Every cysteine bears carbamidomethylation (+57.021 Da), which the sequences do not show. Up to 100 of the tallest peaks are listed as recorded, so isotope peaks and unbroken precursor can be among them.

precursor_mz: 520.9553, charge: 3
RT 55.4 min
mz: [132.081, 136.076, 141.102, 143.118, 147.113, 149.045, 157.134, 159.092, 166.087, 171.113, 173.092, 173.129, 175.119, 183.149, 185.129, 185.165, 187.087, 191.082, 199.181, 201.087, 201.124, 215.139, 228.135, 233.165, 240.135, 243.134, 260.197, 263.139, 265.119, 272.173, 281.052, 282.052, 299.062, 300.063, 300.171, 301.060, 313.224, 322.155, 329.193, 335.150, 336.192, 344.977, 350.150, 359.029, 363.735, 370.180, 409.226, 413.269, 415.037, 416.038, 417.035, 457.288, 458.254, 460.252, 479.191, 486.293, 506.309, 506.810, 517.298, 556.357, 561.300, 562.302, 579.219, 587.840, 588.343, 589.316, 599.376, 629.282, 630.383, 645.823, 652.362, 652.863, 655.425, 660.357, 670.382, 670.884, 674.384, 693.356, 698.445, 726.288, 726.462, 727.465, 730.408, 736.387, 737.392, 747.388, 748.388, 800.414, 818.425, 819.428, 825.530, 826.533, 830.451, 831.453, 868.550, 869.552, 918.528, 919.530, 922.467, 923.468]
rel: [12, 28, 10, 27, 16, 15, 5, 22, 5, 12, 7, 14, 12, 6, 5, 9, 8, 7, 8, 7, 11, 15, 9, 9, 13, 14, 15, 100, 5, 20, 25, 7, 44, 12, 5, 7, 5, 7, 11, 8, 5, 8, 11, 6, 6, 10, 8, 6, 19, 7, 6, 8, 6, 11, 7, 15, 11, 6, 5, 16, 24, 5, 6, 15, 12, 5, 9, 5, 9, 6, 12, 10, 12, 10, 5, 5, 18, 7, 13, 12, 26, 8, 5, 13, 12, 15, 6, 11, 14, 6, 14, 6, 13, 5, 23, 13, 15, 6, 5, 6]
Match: GSLEYWVAVVKPGR
P(correct): 0.99
Precursor mass error: -1.2 ppm
Bonds covered: 10 of 13
Fragment matches: 136.076 Imm-Y | 726.462 y_7 | 159.092 Imm-W | 556.357 y_5 | 587.840 y_10(2+) | 825.530 y_8 | 240.135 b_3-H2O | 588.343 y_10(2+) M+1 | 652.362 y_11(2+) | 655.425 y_6 | 175.119 y_1 | 329.193 y_3 | 506.309 y_9(2+) | 652.863 y_11(2+) M+1 | 457.288 y_4 | 727.465 y_7 M+1 | 413.269 y_8(2+) | 826.533 y_8 M+1 | 363.735 y_7(2+) | 506.810 y_9(2+) M+1

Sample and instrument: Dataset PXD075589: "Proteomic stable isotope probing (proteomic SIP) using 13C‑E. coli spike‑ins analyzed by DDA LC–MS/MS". Recorded for this sample: organism: mouse gut microbiome with Escherichia coli spike-in; material: feces peptides spiked with E. coli peptides; treatment: 13C-labeled E. coli peptide spike-in; dose: 2 atom% 13C. Cleaved with trypsin. The peptide ions were fragmented by HCD; the mass spectrometer was Orbitrap Fusion.